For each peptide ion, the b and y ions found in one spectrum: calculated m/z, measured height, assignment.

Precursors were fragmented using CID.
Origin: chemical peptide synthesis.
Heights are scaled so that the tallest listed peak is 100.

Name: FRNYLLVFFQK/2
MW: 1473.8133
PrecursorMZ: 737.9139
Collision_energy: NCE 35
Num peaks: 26
275.17 6 y2
304.18 3 b2
347.69 5 b5(2+)
391.23 7 y6(2+)
404.23 3 b6(2+)
418.22 2 b3
422.24 16 y3
447.78 6 y7(2+)
453.76 3 b7(2+)
569.31 61 y4
581.28 4 b4
586.33 4 y9(2+)
600.83 3 b9(2+)
664.86 8 b10(2+)
668.38 30 y5
694.37 35 b5
781.46 17 y6
807.45 43 b6
894.54 5 y7
906.52 100 b7
1053.59 61 b8
1057.61 5 y8
1171.65 14 y9
1200.66 48 b9
1327.75 3 y10
1328.71 34 b10

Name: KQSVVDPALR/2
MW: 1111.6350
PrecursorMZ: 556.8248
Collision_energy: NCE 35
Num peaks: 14
175.12 1 y1
257.16 3 b2
288.20 2 y2
443.26 4 b4
456.29 100 y4
492.78 9 y9(2+)
542.33 3 b5
571.32 8 y5
657.36 68 b6
670.39 10 y6
769.46 6 y7
856.49 25 y8
938.53 2 b9
984.55 18 y9

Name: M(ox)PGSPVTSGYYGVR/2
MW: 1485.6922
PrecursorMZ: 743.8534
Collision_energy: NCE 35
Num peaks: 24
245.10 5 b2
302.12 2 b3
331.21 5 y3
389.15 18 b4
494.27 9 y4
549.78 14 y10(2+)
585.27 7 b6
593.30 3 y11(2+)
621.81 4 y12(2+)
657.34 4 y5
670.34 6 y13(2+)
686.32 3 b7
714.36 16 y6
773.35 1 b8
801.39 17 y7
902.44 34 y8
993.43 2 b10
1001.51 4 y9
1098.56 100 y10
1156.50 2 b11
1185.59 16 y11
1242.61 17 y12
1312.59 2 b13
1339.66 2 y13

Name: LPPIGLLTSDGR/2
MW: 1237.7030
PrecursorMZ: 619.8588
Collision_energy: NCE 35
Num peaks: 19
211.14 7 b2
232.14 8 y2
308.20 3 b3
347.17 1 y3
421.28 5 b4
434.20 5 y4
478.30 3 b5
514.79 28 y10(2+)
535.25 10 y5
563.32 100 y11(2+)
591.39 8 b6
648.33 10 y6
704.47 7 b7
761.42 5 y7
805.52 3 b8
818.44 17 y8
931.52 3 y9
1007.58 8 b10
1028.57 59 y10

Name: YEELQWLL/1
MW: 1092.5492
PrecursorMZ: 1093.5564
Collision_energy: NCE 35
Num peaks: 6
422.16 5 b3
535.24 4 b4
559.32 2 y4
663.30 11 b5
849.38 40 b6
962.46 100 b7

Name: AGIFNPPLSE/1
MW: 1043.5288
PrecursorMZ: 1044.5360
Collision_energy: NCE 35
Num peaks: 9
445.23 4 y4
503.26 1 b5
542.28 100 y5
600.31 4 b6
656.33 15 y6
803.39 4 y7
810.45 15 b8
897.48 22 b9
916.48 2 y8

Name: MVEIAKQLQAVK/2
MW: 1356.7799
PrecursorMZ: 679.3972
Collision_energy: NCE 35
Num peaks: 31
231.12 18 b2
246.18 8 y2
317.22 17 y3
343.71 2 y6(2+)
360.16 48 b3
400.72 3 b7(2+)
407.76 5 y7(2+)
443.28 8 y8(2+)
445.28 28 y4
457.26 3 b8(2+)
473.24 18 b4
499.82 29 y9(2+)
521.29 10 b9(2+)
544.28 22 b5
556.81 21 b10(2+)
558.36 24 y5
564.34 77 y10(2+)
606.34 7 b11(2+)
613.88 27 y11(2+)
672.37 3 b6
686.42 23 y6
800.43 14 b7
814.51 75 y7
885.55 100 y8
913.52 20 b8
998.64 40 y9
1041.58 14 b9
1112.61 19 b10
1127.68 31 y10
1211.68 29 b11
1226.75 2 y11

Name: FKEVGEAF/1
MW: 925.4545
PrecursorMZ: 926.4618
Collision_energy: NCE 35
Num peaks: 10
276.17 3 b2
405.21 7 b3
423.19 2 y4
504.28 20 b4
522.26 9 y5
561.30 10 b5
651.30 9 y6
690.35 62 b6
761.38 100 b7
779.39 6 y7

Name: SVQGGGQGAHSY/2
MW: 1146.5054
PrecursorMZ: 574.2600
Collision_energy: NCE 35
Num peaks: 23
182.08 1 y1
187.11 5 b2
269.11 2 y2
315.17 9 b3
372.19 3 b4
406.17 10 y3
429.21 1 b5
440.21 13 b10(2+)
477.21 3 y4
481.21 100 y10(2+)
483.72 8 b11(2+)
486.23 1 b6
530.74 2 y11(2+)
534.23 15 y5
614.29 4 b7
662.29 2 y6
719.31 7 y7
742.35 4 b9
776.33 9 y8
833.35 46 y9
879.41 2 b10
961.41 11 y10
966.44 1 b11

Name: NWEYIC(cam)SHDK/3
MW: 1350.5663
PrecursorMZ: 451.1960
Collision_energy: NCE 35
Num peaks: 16
147.11 4 y1
200.10 3 y3(2+)
262.14 3 y2
301.13 17 b2
323.63 4 y5(2+)
380.18 8 y6(2+)
399.20 1 y3
430.17 12 b3
461.71 26 y7(2+)
486.23 5 y4
526.23 100 y8(2+)
545.72 32 b8(2+)
593.24 4 b4
603.24 5 b9(2+)
619.27 23 y9(2+)
646.26 6 y5